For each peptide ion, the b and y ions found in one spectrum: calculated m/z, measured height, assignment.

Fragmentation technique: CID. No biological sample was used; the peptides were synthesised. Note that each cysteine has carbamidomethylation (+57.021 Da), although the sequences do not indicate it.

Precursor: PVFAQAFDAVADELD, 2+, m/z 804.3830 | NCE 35
247.129 7 [y2]
344.197 5 [b3]
376.171 4 [y3]
415.234 7 [b4]
491.198 13 [y4]
543.293 19 [b5]
562.235 54 [y5]
614.330 20 [b6]
661.304 38 [y6]
732.341 30 [y7]
761.398 64 [b7]
847.368 20 [y8]
876.425 23 [b8]
947.462 30 [b9]
994.436 24 [y9]
1046.531 100 [b10]
1065.474 17 [y10]
1117.568 38 [b11]
1193.532 7 [y11]
1232.595 12 [b12]
1264.569 8 [y12]
1361.637 40 [b13]
1474.721 1 [b14]

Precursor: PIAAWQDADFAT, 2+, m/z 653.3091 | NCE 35
282.181 17 [b3]
338.171 8 [y3]
353.218 17 [b4]
453.198 17 [y4]
524.235 17 [y5]
539.298 42 [b5]
639.262 50 [y6]
667.356 50 [b6]
767.321 25 [y7]
782.383 17 [b7]
853.420 50 [b8]
968.447 75 [b9]
1024.437 8 [y9]
1115.516 100 [b10]
1186.553 42 [b11]

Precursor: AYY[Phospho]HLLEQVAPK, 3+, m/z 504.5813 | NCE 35
235.108 4 [b2]
244.166 15 [y2]
271.668 1 [y5^2]
308.102 2 [b4^2]
315.203 14 [y3]
364.644 7 [b5^2]
392.732 6 [y7^2]
414.271 15 [y4]
421.186 13 [b6^2]
449.274 6 [y8^2]
478.137 3 [b3]
485.707 18 [b7^2]
517.803 2 [y9^2]
542.330 18 [y5]
549.736 17 [b8^2]
599.271 11 [b9^2]
615.196 11 [b4]
634.789 6 [b10^2]
639.318 100 [y10^2]
671.372 37 [y6]
683.316 3 [b11^2]
720.850 22 [y11^2]
728.280 10 [b5]
784.456 8 [y7]
841.364 8 [b6]
897.540 2 [y8]
970.407 3 [b7]
1034.599 2 [y9]
1098.466 1 [b8]

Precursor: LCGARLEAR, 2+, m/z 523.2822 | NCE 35
175.119 7 [y1]
246.156 65 [y2]
274.122 2 [b2]
375.199 1 [y3]
386.725 4 [y7^2]
466.740 3 [y8^2]
488.283 4 [y4]
558.282 3 [b5]
671.366 3 [b6]
772.442 7 [y7]
800.408 100 [b7]
871.445 9 [b8]

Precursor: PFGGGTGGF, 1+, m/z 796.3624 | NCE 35
245.128 3 [b2]
280.129 3 [y3]
302.150 6 [b3]
359.171 13 [b4]
381.177 10 [y4]
416.193 21 [b5]
438.198 11 [y5]
495.220 21 [y6]
517.241 24 [b6]
552.241 100 [y7]
574.262 9 [b7]
631.283 30 [b8]
699.310 41 [y8]

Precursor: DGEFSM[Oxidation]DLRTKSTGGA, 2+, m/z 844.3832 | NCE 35
302.098 4 [b3]
392.178 7 [y5]
449.167 3 [b4]
520.273 4 [y6]
536.199 2 [b5]
584.751 1 [b10^2]
620.304 10 [y12^2]
621.320 10 [y7]
648.798 2 [b11^2]
683.234 4 [b6]
692.314 4 [b12^2]
693.838 27 [y13^2]
742.838 4 [b13^2]
758.359 8 [y14^2]
771.349 9 [b14^2]
777.421 20 [y8]
786.870 100 [y15^2]
798.261 10 [b7]
799.859 6 [b15^2]
890.505 29 [y9]
911.345 3 [b8]
1005.532 7 [y10]
1067.446 9 [b9]
1152.568 4 [y11]
1168.494 3 [b10]
1239.600 7 [y12]
1296.589 15 [b11]

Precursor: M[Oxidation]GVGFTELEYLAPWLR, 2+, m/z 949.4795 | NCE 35
304.133 2 [b3]
474.282 2 [y3]
508.222 3 [b5]
571.335 100 [y4]
642.372 55 [y5]
738.313 3 [b7]
755.456 16 [y6]
769.406 1 [y12^2]
851.397 4 [b8]
918.520 25 [y7]
980.439 6 [b9]
1047.562 15 [y8]
1143.503 7 [b10]
1160.646 11 [y9]
1256.587 26 [b11]
1289.689 7 [y10]
1327.624 42 [b12]
1390.737 13 [y11]
1537.805 3 [y12]
1594.826 9 [y13]
1610.756 2 [b14]
1723.840 3 [b15]

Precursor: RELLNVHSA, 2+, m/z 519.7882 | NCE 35
177.087 1 [y2]
314.146 15 [y3]
363.219 1 [b6^2]
399.235 3 [b3]
413.214 3 [y4]
431.748 100 [b7^2]
475.264 99 [b8^2]
512.319 4 [b4]
527.257 1 [y5]
626.362 19 [b5]
725.430 97 [b6]
862.489 8 [b7]

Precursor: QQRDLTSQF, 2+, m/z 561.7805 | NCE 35
166.086 10 [y1]
294.145 25 [y2]
381.177 30 [y3]
413.226 5 [b3]
415.212 10 [b7^2]
479.241 100 [b8^2]
482.225 20 [y4]
528.253 5 [b4]
641.337 20 [b5]
742.384 35 [b6]
829.416 30 [b7]
866.437 10 [y7]
957.475 5 [b8]

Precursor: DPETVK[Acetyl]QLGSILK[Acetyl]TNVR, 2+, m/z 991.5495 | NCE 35
342.130 1 [b3]
388.230 13 [y3]
443.177 4 [b4]
486.795 2 [y8^2]
489.278 54 [y4]
515.306 3 [y9^2]
542.246 8 [b5]
605.819 6 [b11^2]
659.383 79 [y5]
712.351 18 [b6]
720.930 3 [y12^2]
747.414 3 [b13^2]
770.464 2 [y13^2]
772.468 100 [y6]
797.938 5 [b14^2]
820.988 3 [y14^2]
840.410 26 [b7]
854.959 3 [b15^2]
885.552 10 [y7]
904.494 4 [b16^2]
934.036 9 [y16^2]
953.494 98 [b8]
972.584 47 [y8]
1010.515 21 [b9]
1029.605 93 [y9]
1097.547 7 [b10]
1142.689 42 [y10]
1210.631 22 [b11]
1270.748 39 [y11]
1323.715 46 [b12]
1440.853 55 [y12]
1493.821 64 [b13]
1539.922 9 [y13]
1594.869 20 [b14]
1640.969 2 [y14]
1708.912 2 [b15]
1807.980 14 [b16]

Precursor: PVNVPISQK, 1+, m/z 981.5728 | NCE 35
311.171 4 [b3]
362.203 10 [y3]
410.240 10 [b4]
507.293 4 [b5]
572.340 100 [y5]
620.377 8 [b6]
671.409 9 [y6]
707.409 9 [b7]
785.452 15 [y7]
835.467 16 [b8]
884.520 2 [y8]